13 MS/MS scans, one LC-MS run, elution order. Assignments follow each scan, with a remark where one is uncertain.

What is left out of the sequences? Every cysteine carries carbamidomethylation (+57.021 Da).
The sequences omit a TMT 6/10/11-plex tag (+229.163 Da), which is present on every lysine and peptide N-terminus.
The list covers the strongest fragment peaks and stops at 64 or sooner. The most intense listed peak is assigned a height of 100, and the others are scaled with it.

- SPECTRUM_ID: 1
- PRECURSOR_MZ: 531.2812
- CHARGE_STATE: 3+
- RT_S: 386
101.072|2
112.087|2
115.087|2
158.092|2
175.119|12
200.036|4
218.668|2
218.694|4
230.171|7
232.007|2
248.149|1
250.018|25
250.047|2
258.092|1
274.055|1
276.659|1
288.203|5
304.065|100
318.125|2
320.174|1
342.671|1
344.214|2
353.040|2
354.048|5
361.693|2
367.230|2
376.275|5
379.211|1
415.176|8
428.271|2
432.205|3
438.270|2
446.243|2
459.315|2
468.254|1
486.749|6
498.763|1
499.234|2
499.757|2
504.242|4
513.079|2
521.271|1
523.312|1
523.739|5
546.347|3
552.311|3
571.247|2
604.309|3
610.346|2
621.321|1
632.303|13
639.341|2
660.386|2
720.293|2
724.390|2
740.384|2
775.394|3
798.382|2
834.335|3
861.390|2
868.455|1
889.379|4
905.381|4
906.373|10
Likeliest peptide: HAGGSTQNSM[+15.9949]K
Estimated confidence: fairly high
PTMs: oxidation on M10
Precursor error: +1.7 ppm
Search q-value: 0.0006
Peak assignments:
immonium Q: 101.072
whole tag: 230.171
b3^2+: 248.149
b4^2+: 276.659
b5^2+: 320.174
b6-H2O^2+: 361.693
b1: 367.230
y1: 376.275
b2: 438.270
y2-CH4SO: 459.315
y2: 523.312
y3-CH4SO: 546.347
b4: 552.311
y10-H2O^2+: 604.309
y3: 610.346
b5-H2O: 621.321
b5: 639.341
y4-CH4SO: 660.386
y4: 724.390
b6: 740.384
b7: 868.455

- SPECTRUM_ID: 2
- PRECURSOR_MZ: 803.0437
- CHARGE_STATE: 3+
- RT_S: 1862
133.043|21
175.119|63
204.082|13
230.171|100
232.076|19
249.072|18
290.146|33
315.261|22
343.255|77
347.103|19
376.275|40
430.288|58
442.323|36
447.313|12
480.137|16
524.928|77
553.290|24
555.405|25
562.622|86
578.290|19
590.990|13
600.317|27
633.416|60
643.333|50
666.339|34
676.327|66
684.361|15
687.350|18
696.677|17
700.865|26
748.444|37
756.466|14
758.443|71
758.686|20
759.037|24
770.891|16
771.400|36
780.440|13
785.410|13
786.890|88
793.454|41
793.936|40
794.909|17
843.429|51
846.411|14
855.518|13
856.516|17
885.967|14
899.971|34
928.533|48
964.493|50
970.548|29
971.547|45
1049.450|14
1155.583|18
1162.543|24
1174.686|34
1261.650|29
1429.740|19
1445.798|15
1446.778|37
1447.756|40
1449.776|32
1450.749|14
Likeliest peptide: INKECCHGDLLECADD
Estimated confidence: fairly high
PTMs: only the fixed ones
Precursor error: +3.0 ppm
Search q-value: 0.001
Peak assignments:
immonium C(cam): 133.043
whole tag: 230.171
y2: 249.072
a1: 315.261
b1: 343.255
y4: 480.137
b7^2+: 700.865
b9^2+: 786.890
b10^2+: 843.429
b11^2+: 899.971
b12^2+: 964.493

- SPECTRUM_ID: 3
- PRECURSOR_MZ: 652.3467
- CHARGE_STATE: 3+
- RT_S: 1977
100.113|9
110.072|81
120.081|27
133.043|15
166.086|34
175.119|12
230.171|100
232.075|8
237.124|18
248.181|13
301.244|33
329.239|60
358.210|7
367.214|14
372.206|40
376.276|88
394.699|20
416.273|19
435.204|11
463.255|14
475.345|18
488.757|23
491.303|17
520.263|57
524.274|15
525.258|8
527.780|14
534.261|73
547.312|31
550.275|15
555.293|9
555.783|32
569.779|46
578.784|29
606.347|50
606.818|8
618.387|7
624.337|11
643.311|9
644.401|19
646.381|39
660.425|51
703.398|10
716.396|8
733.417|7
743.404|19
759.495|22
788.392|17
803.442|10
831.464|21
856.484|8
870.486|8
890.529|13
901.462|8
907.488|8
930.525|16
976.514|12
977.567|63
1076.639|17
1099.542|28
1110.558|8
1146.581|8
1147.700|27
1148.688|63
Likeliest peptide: GTFAHLS[-18.0106]ELHCDK
Estimated confidence: fairly high
Runners-up: GTFAHLSE[-18.0106]LHCDK - very low
PTMs: dehydration on S7
Precursor error: +2.4 ppm
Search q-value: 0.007
Peak assignments for the first candidate:
immonium H: 110.072
immonium F: 120.081
immonium C(cam): 133.043
whole tag: 230.171
b5^2+: 372.206
y1: 376.276
y4^2+: 394.699
b7^2+: 463.255
y2: 491.303
b8^2+: 527.780
y7^2+: 550.275
b4: 606.347
y8^2+: 606.818
b5: 743.404
y4: 788.392
b6: 856.484
y7: 1099.542

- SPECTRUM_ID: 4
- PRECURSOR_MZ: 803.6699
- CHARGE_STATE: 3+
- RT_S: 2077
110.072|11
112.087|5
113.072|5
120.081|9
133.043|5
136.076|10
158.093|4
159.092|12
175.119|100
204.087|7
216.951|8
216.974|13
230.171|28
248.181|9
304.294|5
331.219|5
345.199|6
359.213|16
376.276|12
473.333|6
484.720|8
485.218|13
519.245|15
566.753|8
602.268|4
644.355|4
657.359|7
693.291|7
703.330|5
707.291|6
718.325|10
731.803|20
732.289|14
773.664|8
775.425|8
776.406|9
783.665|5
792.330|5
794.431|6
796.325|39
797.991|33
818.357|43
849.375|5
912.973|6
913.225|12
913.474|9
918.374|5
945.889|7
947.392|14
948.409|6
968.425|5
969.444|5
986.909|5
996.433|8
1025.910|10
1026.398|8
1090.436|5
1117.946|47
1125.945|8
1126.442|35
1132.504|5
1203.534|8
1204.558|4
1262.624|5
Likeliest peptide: unassigned

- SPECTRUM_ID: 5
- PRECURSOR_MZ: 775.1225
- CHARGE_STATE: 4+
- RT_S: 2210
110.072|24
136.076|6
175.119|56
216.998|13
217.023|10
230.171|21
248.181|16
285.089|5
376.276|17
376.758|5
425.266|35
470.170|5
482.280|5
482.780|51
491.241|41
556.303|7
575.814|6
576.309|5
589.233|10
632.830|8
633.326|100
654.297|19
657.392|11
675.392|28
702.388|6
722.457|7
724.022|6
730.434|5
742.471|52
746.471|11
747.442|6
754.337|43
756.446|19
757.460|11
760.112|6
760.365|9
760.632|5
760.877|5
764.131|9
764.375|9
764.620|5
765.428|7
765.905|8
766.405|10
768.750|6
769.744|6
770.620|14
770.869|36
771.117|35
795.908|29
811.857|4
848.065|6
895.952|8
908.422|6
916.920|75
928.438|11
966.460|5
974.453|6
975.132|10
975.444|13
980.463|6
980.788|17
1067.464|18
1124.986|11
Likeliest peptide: unidentified

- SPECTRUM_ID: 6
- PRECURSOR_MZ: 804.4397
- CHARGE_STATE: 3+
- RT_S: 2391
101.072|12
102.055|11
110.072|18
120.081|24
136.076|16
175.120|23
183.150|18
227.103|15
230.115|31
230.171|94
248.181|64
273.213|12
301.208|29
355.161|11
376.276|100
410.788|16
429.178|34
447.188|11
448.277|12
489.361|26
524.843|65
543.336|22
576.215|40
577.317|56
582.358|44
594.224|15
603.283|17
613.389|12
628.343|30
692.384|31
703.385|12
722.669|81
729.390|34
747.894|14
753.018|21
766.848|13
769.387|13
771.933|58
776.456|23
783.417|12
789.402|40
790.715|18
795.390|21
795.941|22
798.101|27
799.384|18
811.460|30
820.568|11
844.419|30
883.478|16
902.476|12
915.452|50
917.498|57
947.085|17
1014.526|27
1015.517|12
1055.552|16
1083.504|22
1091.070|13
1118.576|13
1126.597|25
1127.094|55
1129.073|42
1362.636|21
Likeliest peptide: AFEPDLTEDDVESKK isolated at M+1
Estimated confidence: high
PTMs: only the fixed ones
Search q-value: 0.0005
Peak assignments:
immonium E: 102.055
immonium F: 120.081
whole tag: 230.171
a1: 273.213
b1: 301.208
y1: 376.276
y3^2+: 410.788
b2: 448.277
y5^2+: 524.843
b3: 577.317
y6^2+: 582.358
b5: 789.402
parent-H2O^3+: 798.101
y10^2+: 811.460
y3: 820.568
b6: 902.476
y12^2+: 917.498
y14^2+: 1055.552
b10: 1362.636

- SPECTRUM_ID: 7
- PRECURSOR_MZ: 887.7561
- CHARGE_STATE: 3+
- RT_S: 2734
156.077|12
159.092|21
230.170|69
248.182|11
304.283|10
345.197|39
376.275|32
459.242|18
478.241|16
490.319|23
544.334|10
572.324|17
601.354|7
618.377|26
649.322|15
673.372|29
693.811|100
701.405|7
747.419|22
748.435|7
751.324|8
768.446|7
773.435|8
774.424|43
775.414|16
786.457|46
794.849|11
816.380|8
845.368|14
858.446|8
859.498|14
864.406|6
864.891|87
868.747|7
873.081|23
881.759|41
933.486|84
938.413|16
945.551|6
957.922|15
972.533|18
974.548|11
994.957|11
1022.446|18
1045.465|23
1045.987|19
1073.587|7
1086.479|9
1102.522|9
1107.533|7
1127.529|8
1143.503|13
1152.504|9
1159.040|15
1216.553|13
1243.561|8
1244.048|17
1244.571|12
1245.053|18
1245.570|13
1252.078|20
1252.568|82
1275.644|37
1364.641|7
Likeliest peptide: DNLTLWTSDMQGDGEEQNK, carrying a sodium ion in place of a proton (+21.982 Da) at an undetermined site
Estimated confidence: fairly high
Peak assignments:
immonium W: 159.092
whole tag: 230.170
b1: 345.197
y1: 376.275
b2: 459.242
y2: 490.319
a3: 544.334
b3: 572.324
y3-NH3: 601.354
y3: 618.377
b4: 673.372
y10^2+: 693.811
y4: 747.419
y11^2+: 751.324
b5-H2O: 768.446
b5: 786.457
y12^2+: 794.849
y13^2+: 845.368
y5-H2O: 858.446
parent-H2O^3+: 881.759
y6: 933.486
y14^2+: 938.413
b6: 972.533
y15^2+: 994.957
y16^2+: 1045.465
b7: 1073.587
y8: 1127.529
y18^2+: 1159.040
b9: 1275.644

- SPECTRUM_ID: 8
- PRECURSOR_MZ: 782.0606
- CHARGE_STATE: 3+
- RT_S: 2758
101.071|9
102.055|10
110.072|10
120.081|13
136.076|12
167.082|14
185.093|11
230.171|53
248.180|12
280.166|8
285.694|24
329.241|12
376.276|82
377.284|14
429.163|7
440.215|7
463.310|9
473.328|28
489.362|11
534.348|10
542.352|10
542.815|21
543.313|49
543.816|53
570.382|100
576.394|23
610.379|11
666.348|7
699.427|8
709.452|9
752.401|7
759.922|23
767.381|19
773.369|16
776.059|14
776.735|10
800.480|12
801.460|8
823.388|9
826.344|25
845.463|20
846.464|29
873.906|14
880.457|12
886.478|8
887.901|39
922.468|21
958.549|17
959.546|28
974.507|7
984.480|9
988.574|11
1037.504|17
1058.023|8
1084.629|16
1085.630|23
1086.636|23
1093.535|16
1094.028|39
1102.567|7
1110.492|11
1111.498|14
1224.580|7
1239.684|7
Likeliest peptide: not identified

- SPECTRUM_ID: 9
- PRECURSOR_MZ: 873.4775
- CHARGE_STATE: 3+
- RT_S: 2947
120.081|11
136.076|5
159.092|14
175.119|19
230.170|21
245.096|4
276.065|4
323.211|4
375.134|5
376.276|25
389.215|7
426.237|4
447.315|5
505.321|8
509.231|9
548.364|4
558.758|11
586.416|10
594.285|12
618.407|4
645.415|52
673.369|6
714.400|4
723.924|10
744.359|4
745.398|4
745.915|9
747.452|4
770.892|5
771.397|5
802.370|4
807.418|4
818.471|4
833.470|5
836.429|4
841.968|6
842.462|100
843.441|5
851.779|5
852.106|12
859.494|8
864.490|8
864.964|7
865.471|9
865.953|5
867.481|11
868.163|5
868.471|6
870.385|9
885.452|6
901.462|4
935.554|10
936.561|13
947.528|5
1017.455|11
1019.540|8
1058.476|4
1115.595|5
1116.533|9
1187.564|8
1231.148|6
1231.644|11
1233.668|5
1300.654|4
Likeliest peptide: EVSQPDWTPPPEVTLTLTK, carrying a sodium ion in place of a proton (+21.982 Da) at an undetermined site
Estimated confidence: very low
Runners-up: RAEDQELESLSAIEAELEK - very low
Peak assignments for the first candidate:
immonium W: 159.092
whole tag: 230.170
y1: 376.276
b4: 673.369
y11^2+: 723.924
y13^2+: 867.481
b6: 885.452

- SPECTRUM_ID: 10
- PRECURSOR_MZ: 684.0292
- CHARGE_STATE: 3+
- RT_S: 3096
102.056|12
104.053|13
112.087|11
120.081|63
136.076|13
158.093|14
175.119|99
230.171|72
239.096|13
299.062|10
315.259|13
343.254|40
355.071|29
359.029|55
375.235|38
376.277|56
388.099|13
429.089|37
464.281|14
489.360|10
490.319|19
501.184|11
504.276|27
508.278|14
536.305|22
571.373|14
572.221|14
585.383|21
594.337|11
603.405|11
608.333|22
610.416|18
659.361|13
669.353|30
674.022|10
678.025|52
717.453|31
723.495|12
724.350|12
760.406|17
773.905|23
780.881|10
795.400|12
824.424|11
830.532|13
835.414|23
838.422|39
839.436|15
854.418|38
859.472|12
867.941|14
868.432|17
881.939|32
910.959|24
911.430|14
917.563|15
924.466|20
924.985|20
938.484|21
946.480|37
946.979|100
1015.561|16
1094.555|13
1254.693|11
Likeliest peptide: LFIGGLSFETTEESLR with a sodium ion in place of a proton (+21.982 Da); the site is not settled
Estimated confidence: fairly high
Peak assignments:
immonium E: 102.056
immonium R-NH3: 112.087
immonium F: 120.081
y1-NH3: 158.093
y1: 175.119
whole tag: 230.171
a1: 315.259
b1: 343.254
y3: 375.235
b2: 490.319
y4: 504.276
b3: 603.405
parent-H2O^3+: 678.025
b5: 717.453
y14^2+: 780.881
b6: 830.532
y7: 835.414
y15^2+: 854.418
b7: 917.563

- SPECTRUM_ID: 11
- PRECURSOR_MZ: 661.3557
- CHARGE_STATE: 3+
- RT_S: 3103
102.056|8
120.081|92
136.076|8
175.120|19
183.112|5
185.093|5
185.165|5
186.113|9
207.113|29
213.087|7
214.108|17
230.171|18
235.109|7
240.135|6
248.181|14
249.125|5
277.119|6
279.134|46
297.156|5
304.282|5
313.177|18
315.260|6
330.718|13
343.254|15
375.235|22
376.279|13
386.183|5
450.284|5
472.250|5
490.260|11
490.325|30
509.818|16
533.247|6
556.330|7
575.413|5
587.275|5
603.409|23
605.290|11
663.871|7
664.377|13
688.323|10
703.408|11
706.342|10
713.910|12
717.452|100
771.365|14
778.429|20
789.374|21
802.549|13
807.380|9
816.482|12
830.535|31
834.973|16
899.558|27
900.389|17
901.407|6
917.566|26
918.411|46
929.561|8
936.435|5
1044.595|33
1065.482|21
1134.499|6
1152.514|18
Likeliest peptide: unassigned

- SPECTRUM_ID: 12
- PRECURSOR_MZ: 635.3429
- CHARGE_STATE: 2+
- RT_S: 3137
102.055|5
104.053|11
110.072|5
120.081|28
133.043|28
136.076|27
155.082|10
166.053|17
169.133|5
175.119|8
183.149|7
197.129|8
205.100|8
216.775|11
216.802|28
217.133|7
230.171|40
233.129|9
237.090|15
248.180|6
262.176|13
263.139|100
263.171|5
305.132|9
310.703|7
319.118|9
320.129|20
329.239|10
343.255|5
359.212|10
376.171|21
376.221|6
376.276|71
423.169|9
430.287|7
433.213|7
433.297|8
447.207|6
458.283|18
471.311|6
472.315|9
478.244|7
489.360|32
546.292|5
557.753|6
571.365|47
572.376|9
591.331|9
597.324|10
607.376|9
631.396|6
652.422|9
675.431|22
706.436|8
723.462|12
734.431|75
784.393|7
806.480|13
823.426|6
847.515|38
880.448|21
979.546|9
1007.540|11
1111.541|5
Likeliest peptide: EVIYICPF
Estimated confidence: high
PTMs: only the fixed ones
Precursor error: +2.7 ppm
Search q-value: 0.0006
Peak assignments:
immonium E: 102.055
immonium F: 120.081
immonium C(cam): 133.043
immonium Y: 136.076
whole tag: 230.171
y2: 263.139
b1: 359.212
VIY internal: 376.221
y3: 423.169
a2: 430.287
b2: 458.283
b3: 571.365
a4: 706.436
b4: 734.431
b5: 847.515
a6: 979.546
b6: 1007.540

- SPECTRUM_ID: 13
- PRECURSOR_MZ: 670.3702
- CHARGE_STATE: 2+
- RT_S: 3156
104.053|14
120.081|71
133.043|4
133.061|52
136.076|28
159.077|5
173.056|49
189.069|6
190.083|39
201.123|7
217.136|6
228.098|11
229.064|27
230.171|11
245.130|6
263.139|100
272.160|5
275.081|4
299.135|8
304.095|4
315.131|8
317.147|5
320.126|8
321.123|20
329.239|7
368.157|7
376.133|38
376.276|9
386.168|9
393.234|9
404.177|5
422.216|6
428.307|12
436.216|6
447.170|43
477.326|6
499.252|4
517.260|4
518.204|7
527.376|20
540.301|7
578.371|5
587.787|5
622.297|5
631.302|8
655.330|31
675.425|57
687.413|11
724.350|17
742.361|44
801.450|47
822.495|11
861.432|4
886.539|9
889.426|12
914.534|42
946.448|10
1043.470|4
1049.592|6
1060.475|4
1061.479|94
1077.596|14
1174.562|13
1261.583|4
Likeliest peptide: VVVCNLYPF
Estimated confidence: high
PTMs: only the fixed ones
Precursor error: +3.7 ppm
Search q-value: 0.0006
Peak assignments:
immonium F: 120.081
immonium C(cam): 133.043
immonium Y: 136.076
whole tag: 230.171
y2-H2O: 245.130
y2: 263.139
b1: 329.239
b2: 428.307
b3: 527.376
b4: 687.413
b5: 801.450
a6: 886.539
b6: 914.534
b7: 1077.596

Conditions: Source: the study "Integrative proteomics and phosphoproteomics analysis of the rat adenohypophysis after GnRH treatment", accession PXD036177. The sample material stems from Rattus norvegicus. Recorded for this sample: material: adenohypophysis; multiplexed conditions: negative control and GnRH (gonadorelin) treated. Peptides were generated by digestion with trypsin. These are HCD spectra acquired on Q Exactive HF.